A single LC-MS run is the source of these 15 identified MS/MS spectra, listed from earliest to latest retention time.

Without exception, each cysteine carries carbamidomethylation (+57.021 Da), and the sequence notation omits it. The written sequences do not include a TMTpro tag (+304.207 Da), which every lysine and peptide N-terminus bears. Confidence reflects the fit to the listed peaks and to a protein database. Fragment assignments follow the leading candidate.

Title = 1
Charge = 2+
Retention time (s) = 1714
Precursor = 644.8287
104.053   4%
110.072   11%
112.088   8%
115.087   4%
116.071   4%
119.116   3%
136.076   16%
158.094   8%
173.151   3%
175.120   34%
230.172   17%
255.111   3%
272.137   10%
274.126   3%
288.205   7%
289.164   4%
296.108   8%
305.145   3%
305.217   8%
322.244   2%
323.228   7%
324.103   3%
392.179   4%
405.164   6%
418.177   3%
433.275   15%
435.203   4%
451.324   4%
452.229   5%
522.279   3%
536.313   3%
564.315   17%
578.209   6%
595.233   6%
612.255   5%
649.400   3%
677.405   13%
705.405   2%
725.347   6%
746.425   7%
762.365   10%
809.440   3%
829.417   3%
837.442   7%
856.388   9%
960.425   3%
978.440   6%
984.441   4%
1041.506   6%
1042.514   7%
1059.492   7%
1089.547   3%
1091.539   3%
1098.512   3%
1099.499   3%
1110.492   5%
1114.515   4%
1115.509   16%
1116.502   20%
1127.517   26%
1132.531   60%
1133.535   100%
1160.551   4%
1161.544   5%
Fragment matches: y1 +R = 175.12, y2 +N = 289.16, y3 +Y = 452.23, y4 +C = 612.26, y5 +L = 725.35, y6 +M = 856.39, b1 +Q = 433.28, b2 +M = 564.32, b3 +L = 677.41, b4 +C = 837.44, y1-NH3 = 158.09, y2-NH3 = 272.14, y3-NH3 = 435.20, y4-NH3 = 595.23, a2 = 536.31, a3 = 649.40, a4 = 809.44, MLC internal = 405.16, imm M = 104.05, imm R-NH3 = 112.09, imm Y = 136.08, cleaved tag = 305.22
Hits:
1. QMLCYNR - very strong, 99%
Error: +3.1 ppm; Bonds covered: 6 of 6

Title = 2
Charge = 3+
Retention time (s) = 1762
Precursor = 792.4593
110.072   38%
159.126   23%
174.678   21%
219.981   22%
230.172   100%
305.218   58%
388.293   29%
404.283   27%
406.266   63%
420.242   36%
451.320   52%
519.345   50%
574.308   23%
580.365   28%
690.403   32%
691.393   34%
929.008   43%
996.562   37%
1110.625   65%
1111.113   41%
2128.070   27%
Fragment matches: y1 +K = 451.32, y2 +E = 580.37, y6 = 996.56, y11 2+ = 929.01, b1 +T = 406.27, b2 +L = 519.35, b7 2+ = 690.40, y3-H2O = 691.39
Hits:
1. TLPSKEDSVTEEK - strong, 90%
Error: +6.2 ppm; Bonds covered: 5 of 12

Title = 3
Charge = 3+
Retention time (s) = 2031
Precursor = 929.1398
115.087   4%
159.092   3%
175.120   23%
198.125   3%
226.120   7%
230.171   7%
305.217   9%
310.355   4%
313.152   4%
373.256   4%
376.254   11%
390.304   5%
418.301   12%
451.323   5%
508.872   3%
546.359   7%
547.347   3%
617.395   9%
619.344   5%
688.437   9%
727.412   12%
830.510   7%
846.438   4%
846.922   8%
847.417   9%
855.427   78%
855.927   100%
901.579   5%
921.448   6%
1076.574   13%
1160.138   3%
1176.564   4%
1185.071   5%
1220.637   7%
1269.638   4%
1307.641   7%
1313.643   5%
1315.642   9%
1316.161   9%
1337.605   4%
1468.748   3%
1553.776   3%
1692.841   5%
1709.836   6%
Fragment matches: y1 +R = 175.12, y3 +VV = 373.26, y7 = 727.41, y11 2+ = 619.34, y15 = 1709.84, y15 2+ = 855.43, b1 +L = 418.30, b2 +Q = 546.36, b3 +A = 617.40, b4 +A = 688.44, b7 +SWD = 1076.57, y11-NH3 = 1220.64, y15-NH3 2+ = 846.92, a1 = 390.30, PQ-CO internal = 198.13, PQ internal = 226.12, PQS internal = 313.15, imm W = 159.09, cleaved tag = 305.22, y15-NH3 2+ M+1 = 847.42, y15 2+ M+1 = 855.93
Hits:
1. LQAASWDPQSCPQERPAGEVVR - strong, 90%
Error: +1.4 ppm; Bonds covered: 9 of 21

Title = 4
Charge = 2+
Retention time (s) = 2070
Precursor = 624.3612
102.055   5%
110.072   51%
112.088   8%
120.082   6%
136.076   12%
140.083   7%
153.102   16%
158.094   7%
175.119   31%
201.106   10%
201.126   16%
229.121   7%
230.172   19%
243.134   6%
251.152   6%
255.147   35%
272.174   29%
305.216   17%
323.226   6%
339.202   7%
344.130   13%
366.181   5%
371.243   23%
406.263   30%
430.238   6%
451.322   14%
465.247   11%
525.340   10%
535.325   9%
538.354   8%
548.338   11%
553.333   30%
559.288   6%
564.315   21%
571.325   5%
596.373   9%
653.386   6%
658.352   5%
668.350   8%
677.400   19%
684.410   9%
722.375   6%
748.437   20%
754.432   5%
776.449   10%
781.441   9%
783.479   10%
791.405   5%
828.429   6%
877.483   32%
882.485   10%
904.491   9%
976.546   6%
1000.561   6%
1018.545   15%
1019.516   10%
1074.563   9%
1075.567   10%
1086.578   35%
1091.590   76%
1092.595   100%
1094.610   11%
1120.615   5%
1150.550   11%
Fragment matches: y1 +R = 175.12, y2 +P = 272.17, y3 +V = 371.24, y5 +AE = 571.33, y6 +L = 684.41, y7 +V = 783.48, b1 +C = 465.25, b2 +V = 564.32, b3 +L = 677.40, b4 +A = 748.44, b5 +E = 877.48, b6 +V = 976.55, y1-NH3 = 158.09, y2-NH3 = 255.15, imm E = 102.06, imm R-NH3 = 112.09, cleaved tag = 305.22
Hits:
1. CVLAEVPR - very strong, 99%
Error: +4.0 ppm; Bonds covered: 7 of 7

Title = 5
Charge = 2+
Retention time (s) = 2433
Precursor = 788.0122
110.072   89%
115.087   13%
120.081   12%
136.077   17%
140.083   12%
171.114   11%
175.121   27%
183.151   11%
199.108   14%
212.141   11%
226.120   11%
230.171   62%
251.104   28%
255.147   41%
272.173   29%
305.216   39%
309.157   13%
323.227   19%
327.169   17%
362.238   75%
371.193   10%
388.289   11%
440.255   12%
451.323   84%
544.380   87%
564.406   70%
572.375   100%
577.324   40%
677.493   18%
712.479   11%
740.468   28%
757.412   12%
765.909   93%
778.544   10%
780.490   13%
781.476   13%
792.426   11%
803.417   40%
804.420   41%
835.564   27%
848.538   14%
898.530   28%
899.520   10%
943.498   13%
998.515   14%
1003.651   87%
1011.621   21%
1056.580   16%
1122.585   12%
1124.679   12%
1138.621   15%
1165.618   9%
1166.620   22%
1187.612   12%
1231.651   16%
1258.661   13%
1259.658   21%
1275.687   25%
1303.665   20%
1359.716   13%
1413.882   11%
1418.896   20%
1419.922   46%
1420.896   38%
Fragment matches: y1 +K = 451.32, y2 +L = 564.41, y3 +I = 677.49, y4 +T = 778.54, y5 +G = 835.56, y7 +PA = 1003.65, b1 +G = 362.24, b3 +PL = 572.38, b5 +PA = 740.47, b7 +GT = 898.53, b8 +I = 1011.62, a3 = 544.38, PAG internal = 226.12, PAGT internal = 327.17, PAGTI internal = 440.26, cleaved tag = 305.22
Hits:
1. GPLPAGTILK - very strong, 99%
Error: +2.9 ppm; Bonds covered: 7 of 9

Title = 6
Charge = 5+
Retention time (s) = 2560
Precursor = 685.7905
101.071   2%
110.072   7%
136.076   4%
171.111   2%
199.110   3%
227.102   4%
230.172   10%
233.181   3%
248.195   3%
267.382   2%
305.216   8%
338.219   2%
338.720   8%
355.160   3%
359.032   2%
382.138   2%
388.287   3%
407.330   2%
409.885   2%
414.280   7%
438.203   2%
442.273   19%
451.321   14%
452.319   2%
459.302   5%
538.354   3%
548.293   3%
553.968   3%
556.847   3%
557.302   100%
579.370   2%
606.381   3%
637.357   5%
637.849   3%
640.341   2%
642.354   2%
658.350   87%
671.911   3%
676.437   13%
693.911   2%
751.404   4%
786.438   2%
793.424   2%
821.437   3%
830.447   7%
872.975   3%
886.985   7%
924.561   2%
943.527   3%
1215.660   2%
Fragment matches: y1 +K = 451.32, y2 +Q = 579.37, y3 +P = 676.44, y3 2+ = 338.72, b7 = 924.56, b10 2+ +PHD = 637.36, b12 2+ +LD = 751.40, b14 2+ +TG = 830.45, b14 3+ = 553.97, b15 2+ +L = 886.99, b16 2+ +L = 943.53, b14-H2O 2+ = 821.44, PEQ internal = 355.16, imm Q = 101.07, imm H = 110.07, cleaved tag = 305.22
Hits:
1. AALLHGGPHDLDTGLLPTPEQTPLPQK - strong, 90%
Error: +4.4 ppm; Bonds covered: 9 of 26

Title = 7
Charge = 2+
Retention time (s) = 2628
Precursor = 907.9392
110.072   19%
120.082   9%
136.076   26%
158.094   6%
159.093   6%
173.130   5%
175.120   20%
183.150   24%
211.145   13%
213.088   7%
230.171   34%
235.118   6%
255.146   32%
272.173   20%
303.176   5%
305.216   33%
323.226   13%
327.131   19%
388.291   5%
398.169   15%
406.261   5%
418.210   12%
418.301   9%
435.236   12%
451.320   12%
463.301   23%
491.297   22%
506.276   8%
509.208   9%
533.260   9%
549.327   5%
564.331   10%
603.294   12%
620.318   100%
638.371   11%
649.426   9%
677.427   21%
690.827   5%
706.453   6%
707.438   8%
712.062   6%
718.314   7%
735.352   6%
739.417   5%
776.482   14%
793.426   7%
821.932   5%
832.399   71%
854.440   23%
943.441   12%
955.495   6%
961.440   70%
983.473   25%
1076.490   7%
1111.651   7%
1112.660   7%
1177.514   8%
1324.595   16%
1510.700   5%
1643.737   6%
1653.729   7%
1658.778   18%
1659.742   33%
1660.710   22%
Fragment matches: y1 +R = 175.12, y2 +P = 272.17, y3 +Y = 435.24, y4 +A = 506.28, y5 +N = 620.32, y6 +D = 735.35, y7 +P = 832.40, y8 +E = 961.44, y10 +TD = 1177.51, y11 +F = 1324.60, b1 +W = 491.30, b2 +F = 638.37, b3 +T = 739.42, b4 +D = 854.44, b5 +E = 983.47, y1-NH3 = 158.09, y2-NH3 = 255.15, y3-NH3 = 418.21, y5-NH3 = 603.29, y6-NH3 = 718.31, y8-H2O = 943.44, a1 = 463.30, a5 = 955.50, PD internal = 213.09, PDN internal = 327.13, PDNA internal = 398.17, imm F = 120.08, imm Y = 136.08, imm W = 159.09, cleaved tag = 305.22
Hits:
1. WFTDEPDNAYPR - very strong, 99%
Error: +2.3 ppm; Bonds covered: 11 of 11

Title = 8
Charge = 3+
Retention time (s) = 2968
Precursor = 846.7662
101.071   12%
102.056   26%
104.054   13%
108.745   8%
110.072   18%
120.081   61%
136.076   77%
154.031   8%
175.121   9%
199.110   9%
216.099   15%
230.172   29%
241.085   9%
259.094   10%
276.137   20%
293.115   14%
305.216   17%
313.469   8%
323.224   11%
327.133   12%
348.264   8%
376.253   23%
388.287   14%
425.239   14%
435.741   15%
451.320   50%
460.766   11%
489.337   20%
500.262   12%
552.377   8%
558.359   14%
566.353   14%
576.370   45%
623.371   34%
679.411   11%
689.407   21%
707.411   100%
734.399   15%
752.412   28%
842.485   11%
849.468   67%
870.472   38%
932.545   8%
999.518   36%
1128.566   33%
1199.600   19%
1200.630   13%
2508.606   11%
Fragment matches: y1 +K = 451.32, y2 +D = 566.35, y3 +G = 623.37, y4 +E = 752.41, y5 +P = 849.47, y5 2+ = 425.24, b1 +A = 376.25, b2 +L = 489.34, b3 +S = 576.37, b4 +M = 707.41, b5 +Y = 870.47, b6 +E = 999.52, b7 +E = 1128.57, b8 +A = 1199.60, y4-H2O = 734.40, b3-H2O = 558.36, b4-H2O = 689.41, a4 = 679.41, a5 = 842.49, TP internal = 199.11, NT internal = 216.10, EE-H2O internal = 241.09, EE internal = 259.09, FQ internal = 276.14, YE internal = 293.12, imm Q = 101.07, imm E = 102.06, imm M = 104.05, imm F = 120.08, imm Y = 136.08, cleaved tag = 305.22
Hits:
1. ALSMYEEAFQNTPEGDK - very strong, 99%
Error: +6.4 ppm; Bonds covered: 13 of 16

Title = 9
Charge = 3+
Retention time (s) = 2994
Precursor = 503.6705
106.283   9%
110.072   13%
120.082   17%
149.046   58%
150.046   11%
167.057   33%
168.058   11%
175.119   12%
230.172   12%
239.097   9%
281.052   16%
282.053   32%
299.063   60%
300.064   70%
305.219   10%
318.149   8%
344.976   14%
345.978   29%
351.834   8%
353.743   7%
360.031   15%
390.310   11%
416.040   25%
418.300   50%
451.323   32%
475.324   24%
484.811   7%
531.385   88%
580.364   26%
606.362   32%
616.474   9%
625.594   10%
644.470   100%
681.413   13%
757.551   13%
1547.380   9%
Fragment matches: y1 +K = 451.32, y2 +E = 580.36, y3 +T = 681.41, b1 +L = 418.30, b2 +L = 531.39, b3 +L = 644.47, b4 +I = 757.55, a3 = 616.47
Hits:
1. LLLIATEK - very strong, 99%
Error: +4.1 ppm; Bonds covered: 7 of 7

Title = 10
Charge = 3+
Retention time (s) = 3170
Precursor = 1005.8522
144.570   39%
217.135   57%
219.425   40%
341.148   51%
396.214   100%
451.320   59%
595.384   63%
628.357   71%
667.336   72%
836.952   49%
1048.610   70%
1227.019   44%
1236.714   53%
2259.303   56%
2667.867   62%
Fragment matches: y1 +K = 451.32, y3 +SG = 595.38, y7 = 1048.61, b2 +WH = 628.36, b3 2+ +Y = 396.21, PEN internal = 341.15
Hits:
1. WHYVASSECIPFWPENLSGK - strong, 90%
Error: +3.4 ppm; Bonds covered: 5 of 19

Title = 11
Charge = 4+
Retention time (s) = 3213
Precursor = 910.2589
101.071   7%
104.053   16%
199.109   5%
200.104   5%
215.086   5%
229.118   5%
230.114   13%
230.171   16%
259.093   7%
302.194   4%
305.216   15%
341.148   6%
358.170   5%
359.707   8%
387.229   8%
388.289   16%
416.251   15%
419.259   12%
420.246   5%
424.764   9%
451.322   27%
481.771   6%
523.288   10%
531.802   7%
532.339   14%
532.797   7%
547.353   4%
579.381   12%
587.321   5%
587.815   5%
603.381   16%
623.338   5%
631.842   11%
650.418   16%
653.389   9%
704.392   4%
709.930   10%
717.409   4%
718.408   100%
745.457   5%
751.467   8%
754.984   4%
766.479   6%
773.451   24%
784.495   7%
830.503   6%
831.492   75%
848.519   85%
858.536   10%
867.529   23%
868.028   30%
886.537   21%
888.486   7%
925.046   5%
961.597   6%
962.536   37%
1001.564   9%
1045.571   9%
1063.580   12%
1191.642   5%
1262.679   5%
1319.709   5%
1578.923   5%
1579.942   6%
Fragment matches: y1 +K = 451.32, y2 +Q = 579.38, y3 +A = 650.42, y4 +T = 751.47, y5 +P = 848.52, y5 2+ = 424.76, y6 +I = 961.60, y10 2+ = 867.53, y11 2+ +D = 925.05, b1 +N = 419.26, b2 +I = 532.34, b3 +A = 603.38, b4 +D = 718.41, b5 +L = 831.49, b6 +M = 962.54, b7 +T = 1063.58, b8 +Q = 1191.64, b9 +A = 1262.68, b10 +G = 1319.71, y5-H2O = 830.50, y5-NH3 2+ = 416.25, b7-H2O = 1045.57, PT internal = 199.11, QA internal = 200.10, DL internal = 229.12, TQ internal = 230.11, EE internal = 259.09, PEN internal = 341.15, NK internal = 547.35, PENK internal = 773.45, PENKI internal = 886.54, imm Q = 101.07, imm M = 104.05, cleaved tag = 305.22, y10 2+ M+1 = 868.03
Hits:
1. NIADLMTQAGVEELDPENKIPTAQK - very strong, 99%
Error: +5.8 ppm; Bonds covered: 18 of 24

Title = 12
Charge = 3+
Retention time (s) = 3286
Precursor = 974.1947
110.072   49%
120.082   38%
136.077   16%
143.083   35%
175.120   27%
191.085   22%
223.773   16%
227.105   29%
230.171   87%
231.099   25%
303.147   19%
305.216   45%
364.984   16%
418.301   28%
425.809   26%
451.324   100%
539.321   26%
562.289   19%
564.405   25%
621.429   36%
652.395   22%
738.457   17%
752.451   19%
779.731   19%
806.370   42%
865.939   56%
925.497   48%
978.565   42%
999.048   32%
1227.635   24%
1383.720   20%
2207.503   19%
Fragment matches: y1 +K = 451.32, y2 +I = 564.41, y3 +G = 621.43, y4 +M = 752.45, y6 +PE = 978.57, b2 +FS = 539.32, b3 +I = 652.40, b6 +ASD = 925.50, b12 2+ = 865.94, b8-NH3 = 1227.64, PE internal = 227.11, imm F = 120.08, imm Y = 136.08, cleaved tag = 305.22
Hits:
1. FSIASDYRLEEDVLPEMGIK - strong, 90%
Error: +2.5 ppm; Bonds covered: 9 of 19

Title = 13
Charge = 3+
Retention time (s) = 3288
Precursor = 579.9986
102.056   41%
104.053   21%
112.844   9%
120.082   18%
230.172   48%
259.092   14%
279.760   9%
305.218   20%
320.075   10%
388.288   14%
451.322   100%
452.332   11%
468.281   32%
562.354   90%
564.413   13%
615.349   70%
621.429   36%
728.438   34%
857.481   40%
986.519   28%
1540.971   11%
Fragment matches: y1 +K = 451.32, y2 +I = 564.41, y3 +G = 621.43, b1 +Y = 468.28, b2 +F = 615.35, b3 +L = 728.44, b4 +E = 857.48, b5 +E = 986.52, EE internal = 259.09, imm E = 102.06, imm M = 104.05, imm F = 120.08, cleaved tag = 305.22
Hits:
1. YFLEEMGIK - very strong, 99%
Error: +4.1 ppm; Bonds covered: 8 of 8

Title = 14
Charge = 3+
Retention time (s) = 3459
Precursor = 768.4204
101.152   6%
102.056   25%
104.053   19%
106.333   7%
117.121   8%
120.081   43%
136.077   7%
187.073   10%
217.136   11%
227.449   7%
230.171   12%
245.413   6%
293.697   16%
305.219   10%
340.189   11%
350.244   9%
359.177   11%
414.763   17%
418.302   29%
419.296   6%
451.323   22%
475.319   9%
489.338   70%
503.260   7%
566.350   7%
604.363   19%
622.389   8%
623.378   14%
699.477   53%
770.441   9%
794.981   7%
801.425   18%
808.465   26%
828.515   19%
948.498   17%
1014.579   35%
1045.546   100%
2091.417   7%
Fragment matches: y4 = 503.26, y7 +NLA = 801.43, y8 +F = 948.50, y9 +P = 1045.55, b1 +I = 418.30, b2 +A = 489.34, b4 +PL = 699.48, b5 +E = 828.52, b7 +EG = 1014.58, EG internal = 187.07, PLE internal = 340.19, imm E = 102.06, imm M = 104.05, imm F = 120.08, cleaved tag = 305.22
Hits:
1. IAPLEEGMLPFNLAEAQR - very strong, 99%
Error: +3.4 ppm; Bonds covered: 9 of 17

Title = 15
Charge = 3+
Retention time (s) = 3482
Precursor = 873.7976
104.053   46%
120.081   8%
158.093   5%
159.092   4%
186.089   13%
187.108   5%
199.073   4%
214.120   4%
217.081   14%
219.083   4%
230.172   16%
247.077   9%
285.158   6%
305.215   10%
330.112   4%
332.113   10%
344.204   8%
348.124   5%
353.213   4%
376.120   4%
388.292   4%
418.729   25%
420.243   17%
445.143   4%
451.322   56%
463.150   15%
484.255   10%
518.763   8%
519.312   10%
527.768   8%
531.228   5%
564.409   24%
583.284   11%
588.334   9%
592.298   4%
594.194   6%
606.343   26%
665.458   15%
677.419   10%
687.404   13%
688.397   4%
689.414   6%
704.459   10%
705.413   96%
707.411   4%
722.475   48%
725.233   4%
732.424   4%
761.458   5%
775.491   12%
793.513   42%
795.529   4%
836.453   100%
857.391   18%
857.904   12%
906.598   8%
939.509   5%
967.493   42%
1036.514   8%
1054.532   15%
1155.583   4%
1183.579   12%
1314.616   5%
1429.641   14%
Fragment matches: y1 +K = 451.32, y2 +L = 564.41, y3 +T = 665.46, y4 +G = 722.48, y5 +A = 793.51, y6 +I = 906.60, b1 +D = 420.24, b2 +V = 519.31, b3 +S = 606.34, b4 +V = 705.41, b5 +M = 836.45, b6 +M = 967.49, b7 +S = 1054.53, b8 +E = 1183.58, b9 +M = 1314.62, b10 +D = 1429.64, y4-H2O = 704.46, b3-H2O = 588.33, b4-H2O = 687.40, b7-H2O = 1036.51, a4 = 677.42, a8 = 1155.58, NA-CO internal = 158.09, NA internal = 186.09, VS internal = 187.11, SE-H2O internal = 199.07, VN internal = 214.12, SE internal = 217.08, MD internal = 247.08, VNA internal = 285.16, MSE-H2O internal = 330.11, MSE internal = 348.12, EMD internal = 376.12, SEMD internal = 463.15, imm M = 104.05, cleaved tag = 305.22
Hits:
1. DVSVMMSEMDVNAIAGTLK - very strong, 99%
Error: +3.6 ppm; Bonds covered: 16 of 18

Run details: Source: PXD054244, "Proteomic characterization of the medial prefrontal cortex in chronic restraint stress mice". Taxon: Mus musculus. Experimental condition: material: medial prefrontal cortex. Peptides were produced with trypsin as the protease. The instrument in this experiment was Orbitrap Fusion Lumos.